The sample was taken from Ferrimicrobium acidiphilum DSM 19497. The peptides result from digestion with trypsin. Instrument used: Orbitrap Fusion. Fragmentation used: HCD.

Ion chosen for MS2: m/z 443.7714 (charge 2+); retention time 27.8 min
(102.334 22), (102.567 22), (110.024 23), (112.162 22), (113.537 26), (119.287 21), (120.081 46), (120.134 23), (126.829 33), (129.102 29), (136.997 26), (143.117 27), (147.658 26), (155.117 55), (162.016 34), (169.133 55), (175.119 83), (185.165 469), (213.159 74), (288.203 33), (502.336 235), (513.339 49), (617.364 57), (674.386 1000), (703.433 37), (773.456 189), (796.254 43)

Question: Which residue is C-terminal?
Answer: Residue: arginine (R).

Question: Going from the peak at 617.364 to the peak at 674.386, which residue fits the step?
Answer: The difference is 57.022, which corresponds to glycine (G), residue mass 57.021.

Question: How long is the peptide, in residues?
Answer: A total of 8 residues.

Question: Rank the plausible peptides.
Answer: LVGN[Deamidated]LTIR 99%

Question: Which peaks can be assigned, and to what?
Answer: 175.119 -> y1 +R, 288.203 -> y2 +I, 502.336 -> y4 +LT, 617.364 -> y5 +N[Deamidated], 674.386 -> y6 +G, 773.456 -> y7 +V, 213.159 -> b2 +LV, 185.165 -> a2

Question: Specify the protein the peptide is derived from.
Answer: Protein YceI (yceI, A0A0D8FS63), residues 109 to 116.

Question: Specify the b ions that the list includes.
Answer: b2.

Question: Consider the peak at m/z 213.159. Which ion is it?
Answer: For m/z 213.159, the assignment is b2: the first 2 residues (LV), charge 1+.

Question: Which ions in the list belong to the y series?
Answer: y1, y2, y4, y5, y6 and y7.